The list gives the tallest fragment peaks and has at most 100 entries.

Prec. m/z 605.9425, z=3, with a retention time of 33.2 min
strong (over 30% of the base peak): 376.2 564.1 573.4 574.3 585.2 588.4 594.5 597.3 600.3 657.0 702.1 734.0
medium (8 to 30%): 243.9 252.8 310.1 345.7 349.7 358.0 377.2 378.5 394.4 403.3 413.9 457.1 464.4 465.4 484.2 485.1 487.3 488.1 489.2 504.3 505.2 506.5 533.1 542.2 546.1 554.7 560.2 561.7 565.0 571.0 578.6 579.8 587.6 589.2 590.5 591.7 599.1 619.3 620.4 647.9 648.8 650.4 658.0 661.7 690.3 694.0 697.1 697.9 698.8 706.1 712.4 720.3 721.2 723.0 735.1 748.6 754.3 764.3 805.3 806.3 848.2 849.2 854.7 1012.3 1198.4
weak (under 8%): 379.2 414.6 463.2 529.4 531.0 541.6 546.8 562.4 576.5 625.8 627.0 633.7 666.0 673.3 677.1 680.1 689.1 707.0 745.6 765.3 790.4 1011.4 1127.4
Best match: WC[Carbamidomethyl]GTTQNYDADQK[TMT6plex] (0.99)
Calculated monoisotopic mass: 1814.8097 Da
Error: -2.2 ppm
Matched intensity: 28%
Cleavages seen: 7 of 12
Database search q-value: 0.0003
Source protein: Fibronectin (FN1, P02751)
Protein positions: 445-457
Organism: Homo sapiens
Residues the ladder does not order: W1-Q6
Fragment assignments:
376.2 → y1
377.2 → y1 M+1
403.3 → y5^2
487.3 → y2-17 or b4-18
504.3 → y2
506.5 → b8^2
564.1 → b9^2
599.1 → b10^2
600.3 → precursor-18^3
619.3 → y3
620.4 → y3 M+1
657.0 → b11^2
673.3 → y4-17
690.3 → y4
734.0 → b6
735.1 → b6 M+1
805.3 → y5
848.2 → b7
1011.4 → b8

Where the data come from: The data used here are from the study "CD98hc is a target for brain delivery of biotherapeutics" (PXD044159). Sample organism: Homo sapiens. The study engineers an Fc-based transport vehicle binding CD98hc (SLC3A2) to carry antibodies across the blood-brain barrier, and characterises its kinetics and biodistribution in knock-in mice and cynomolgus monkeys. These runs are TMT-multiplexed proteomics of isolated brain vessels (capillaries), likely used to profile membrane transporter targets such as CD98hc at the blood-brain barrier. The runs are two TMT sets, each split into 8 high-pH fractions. The digest was prepared with trypsin. Note that the data were acquired on Orbitrap Fusion with CID fragmentation. Low-resolution MS/MS; allow 0.5 m/z on fragment masses.